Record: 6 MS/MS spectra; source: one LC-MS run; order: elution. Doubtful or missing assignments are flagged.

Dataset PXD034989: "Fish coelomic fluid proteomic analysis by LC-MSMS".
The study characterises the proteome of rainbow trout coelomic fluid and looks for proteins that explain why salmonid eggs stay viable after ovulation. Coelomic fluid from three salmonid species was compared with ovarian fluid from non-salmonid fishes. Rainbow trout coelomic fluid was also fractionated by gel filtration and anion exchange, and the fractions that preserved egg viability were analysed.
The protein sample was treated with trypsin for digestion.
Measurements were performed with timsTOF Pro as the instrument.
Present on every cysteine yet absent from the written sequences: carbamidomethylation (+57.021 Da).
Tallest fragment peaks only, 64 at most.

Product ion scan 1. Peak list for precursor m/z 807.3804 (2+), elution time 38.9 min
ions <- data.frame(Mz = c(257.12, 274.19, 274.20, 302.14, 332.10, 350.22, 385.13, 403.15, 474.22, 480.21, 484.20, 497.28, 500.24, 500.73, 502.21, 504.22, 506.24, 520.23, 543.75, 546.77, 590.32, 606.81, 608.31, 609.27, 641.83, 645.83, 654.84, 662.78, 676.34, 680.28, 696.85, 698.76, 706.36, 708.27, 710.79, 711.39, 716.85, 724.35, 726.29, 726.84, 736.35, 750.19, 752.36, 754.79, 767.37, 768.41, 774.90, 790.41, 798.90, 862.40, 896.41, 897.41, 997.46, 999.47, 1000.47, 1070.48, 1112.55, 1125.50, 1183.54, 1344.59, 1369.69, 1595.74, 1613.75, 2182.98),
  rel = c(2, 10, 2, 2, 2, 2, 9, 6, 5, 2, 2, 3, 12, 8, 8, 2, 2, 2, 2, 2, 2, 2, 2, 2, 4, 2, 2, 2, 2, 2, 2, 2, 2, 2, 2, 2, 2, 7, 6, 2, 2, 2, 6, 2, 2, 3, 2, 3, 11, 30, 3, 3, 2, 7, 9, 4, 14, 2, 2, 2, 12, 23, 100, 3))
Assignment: EDSAVIHGEMVGDVR
Conf.: very high
PTMs: none | Error: -3.3 ppm | Share of listed intensity explained: 63% | Bond coverage: 8 of 14 | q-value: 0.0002
Annotated peaks: 274.19 y2, 332.10 b3, 350.22 internal VIH, 385.13 b4-H2O, 403.15 b4, 474.22 a5, 484.20 b5-H2O, 500.24 y9++, 502.21 b5, 641.83 y12++, 676.34 y6, 724.35 a7, 752.36 b7, 862.40 y8, 999.47 y9, 1112.55 y10, 1369.69 y13, 1613.75 p

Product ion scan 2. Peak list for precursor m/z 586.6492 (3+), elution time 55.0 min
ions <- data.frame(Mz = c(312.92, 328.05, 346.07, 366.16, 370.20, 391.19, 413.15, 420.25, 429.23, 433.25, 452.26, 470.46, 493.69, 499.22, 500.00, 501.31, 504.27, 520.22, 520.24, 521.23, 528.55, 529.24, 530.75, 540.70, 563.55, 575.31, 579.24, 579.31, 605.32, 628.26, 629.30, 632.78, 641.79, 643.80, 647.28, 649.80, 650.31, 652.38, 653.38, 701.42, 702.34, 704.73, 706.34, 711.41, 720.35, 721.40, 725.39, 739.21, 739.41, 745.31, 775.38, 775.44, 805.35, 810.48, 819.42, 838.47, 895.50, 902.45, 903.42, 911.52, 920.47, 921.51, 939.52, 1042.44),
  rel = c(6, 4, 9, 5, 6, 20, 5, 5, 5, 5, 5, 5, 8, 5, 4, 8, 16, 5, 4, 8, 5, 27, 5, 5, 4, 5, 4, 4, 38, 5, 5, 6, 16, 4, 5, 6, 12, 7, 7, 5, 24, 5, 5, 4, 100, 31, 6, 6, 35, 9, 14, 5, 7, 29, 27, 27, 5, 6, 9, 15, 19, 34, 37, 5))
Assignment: GLERPVSVTVDTLTDR
Conf.: very high
PTMs: none | Error: -3.5 ppm | Share of listed intensity explained: 63% | Bond coverage: 8 of 15 | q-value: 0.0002
Annotated peaks: 370.20 b7++, 391.19 y3, 429.23 internal VDTL, 504.27 y4, 605.32 y5, 652.38 b6, 702.34 y6-H2O, 711.41 a7, 720.35 y6, 721.40 b7-H2O, 739.41 b7, 810.48 a8, 819.42 y7, 838.47 b8, 902.45 y8-H2O, 903.42 y8-NH3, 911.52 a9, 920.47 y8, 921.51 b9-H2O, 939.52 b9

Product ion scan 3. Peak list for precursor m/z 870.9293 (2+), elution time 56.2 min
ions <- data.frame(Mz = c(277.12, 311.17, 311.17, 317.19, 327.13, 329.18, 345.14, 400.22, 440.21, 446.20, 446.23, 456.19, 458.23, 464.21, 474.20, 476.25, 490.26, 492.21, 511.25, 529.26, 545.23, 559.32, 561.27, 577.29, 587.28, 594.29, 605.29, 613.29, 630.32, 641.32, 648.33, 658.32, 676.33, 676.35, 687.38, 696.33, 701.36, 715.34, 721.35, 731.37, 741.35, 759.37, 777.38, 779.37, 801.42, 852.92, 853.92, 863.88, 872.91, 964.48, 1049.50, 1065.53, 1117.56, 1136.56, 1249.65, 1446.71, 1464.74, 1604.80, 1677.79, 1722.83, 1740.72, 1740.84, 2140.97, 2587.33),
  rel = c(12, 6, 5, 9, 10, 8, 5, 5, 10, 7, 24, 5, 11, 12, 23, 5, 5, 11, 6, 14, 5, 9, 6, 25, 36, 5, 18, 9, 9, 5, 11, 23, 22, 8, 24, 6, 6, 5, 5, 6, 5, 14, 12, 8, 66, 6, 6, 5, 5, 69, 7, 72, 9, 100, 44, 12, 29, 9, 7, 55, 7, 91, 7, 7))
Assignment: FEGGTLATYNQLEAAR
Conf.: very high
PTMs: none | Error: -2.2 ppm | Share of listed intensity explained: 71% | Bond coverage: 10 of 15 | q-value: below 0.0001
Annotated peaks: 277.12 b2, 317.19 y3, 329.18 internal GGTL, 345.14 internal EGGT, 446.23 y4, 464.21 a5, 474.20 b5-H2O, 492.21 b5, 559.32 y5, 577.29 a6, 587.28 b6-H2O, 605.29 b6, 648.33 a7, 658.32 b7-H2O, 676.33 b7, 687.38 y6, 759.37 b8-H2O, 777.38 b8, 801.42 y7, 964.48 y8, 1065.53 y9, 1136.56 y10, 1249.65 y11, 1464.74 y14, 1740.84 p

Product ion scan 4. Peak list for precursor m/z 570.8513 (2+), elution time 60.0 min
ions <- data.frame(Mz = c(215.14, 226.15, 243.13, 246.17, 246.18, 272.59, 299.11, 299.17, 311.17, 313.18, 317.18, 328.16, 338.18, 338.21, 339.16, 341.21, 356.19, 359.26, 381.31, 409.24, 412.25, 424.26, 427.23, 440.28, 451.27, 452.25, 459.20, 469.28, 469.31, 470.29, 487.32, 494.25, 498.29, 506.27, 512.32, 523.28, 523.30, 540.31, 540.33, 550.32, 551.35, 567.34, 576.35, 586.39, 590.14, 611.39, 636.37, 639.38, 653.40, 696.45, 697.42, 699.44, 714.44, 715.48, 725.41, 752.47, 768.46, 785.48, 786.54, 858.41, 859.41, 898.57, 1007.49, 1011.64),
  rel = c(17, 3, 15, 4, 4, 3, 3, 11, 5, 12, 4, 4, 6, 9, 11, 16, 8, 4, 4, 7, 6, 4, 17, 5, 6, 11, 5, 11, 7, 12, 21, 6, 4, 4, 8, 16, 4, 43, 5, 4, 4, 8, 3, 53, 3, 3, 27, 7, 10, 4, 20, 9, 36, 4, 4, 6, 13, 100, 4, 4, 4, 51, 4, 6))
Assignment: ELLAQVQLVK
Conf.: very high
PTMs: none | Error: -2.9 ppm | Share of listed intensity explained: 66% | Bond coverage: 8 of 9 | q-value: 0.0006
Annotated peaks: 215.14 a2, 243.13 b2, 246.18 y2, 299.17 internal AQV, 313.18 internal LAQ, 338.21 b3-H2O, 341.21 internal VQL, 356.19 internal QVQ, 359.26 y3, 409.24 b4-H2O, 412.25 internal LAQV, 427.23 internal AQVQ, 440.28 internal VQLV, 469.28 internal QVQL, 469.31 y4-H2O, 470.29 y4-NH3, 487.32 y4, 586.39 y5, 636.37 b6-H2O, 697.42 y6-NH3, 714.44 y6, 768.46 y7-NH3, 785.48 y7, 898.57 y8, 1011.64 y9

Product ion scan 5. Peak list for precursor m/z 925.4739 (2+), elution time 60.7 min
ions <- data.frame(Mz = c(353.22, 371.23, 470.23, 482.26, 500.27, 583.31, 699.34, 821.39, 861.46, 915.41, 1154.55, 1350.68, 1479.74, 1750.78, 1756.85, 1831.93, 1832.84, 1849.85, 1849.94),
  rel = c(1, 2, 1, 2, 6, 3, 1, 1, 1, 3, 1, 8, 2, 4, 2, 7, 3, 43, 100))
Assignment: EKLEPVFQEYANLNR
Conf.: low
Annotated peaks: 353.22 b3-H2O, 371.23 b3, 482.26 b4-H2O, 500.27 b4, 1154.55 y9, 1350.68 y11, 1479.74 y12, 1849.94 p

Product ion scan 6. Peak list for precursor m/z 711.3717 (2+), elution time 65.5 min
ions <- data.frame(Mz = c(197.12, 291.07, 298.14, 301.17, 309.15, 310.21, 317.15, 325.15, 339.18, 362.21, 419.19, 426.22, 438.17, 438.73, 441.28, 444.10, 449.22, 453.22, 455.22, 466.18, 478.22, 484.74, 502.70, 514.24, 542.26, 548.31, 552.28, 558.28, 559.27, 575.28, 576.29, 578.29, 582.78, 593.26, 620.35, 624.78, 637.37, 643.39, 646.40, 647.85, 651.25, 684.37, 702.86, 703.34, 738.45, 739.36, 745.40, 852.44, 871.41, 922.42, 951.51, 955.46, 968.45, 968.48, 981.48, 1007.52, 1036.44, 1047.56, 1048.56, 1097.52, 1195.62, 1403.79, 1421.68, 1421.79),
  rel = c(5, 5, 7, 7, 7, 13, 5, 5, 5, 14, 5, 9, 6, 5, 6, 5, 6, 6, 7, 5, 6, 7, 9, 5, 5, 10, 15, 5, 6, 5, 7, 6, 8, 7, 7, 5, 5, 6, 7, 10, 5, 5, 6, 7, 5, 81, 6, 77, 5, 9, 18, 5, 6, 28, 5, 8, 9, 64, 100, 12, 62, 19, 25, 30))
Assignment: EPFPVIYVDSQK
Conf.: very high
PTMs: none | Error: +3.5 ppm | Share of listed intensity explained: 47% | Bond coverage: 7 of 11 | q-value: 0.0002
Annotated peaks: 310.21 internal PVI, 362.21 y3, 453.22 b4-H2O, 552.28 b5-H2O, 558.28 y5-H2O, 559.27 y5-NH3, 576.29 y5, 702.86 p-NH3++, 739.36 y6, 852.44 y7, 951.51 y8, 1048.56 y9, 1195.62 y10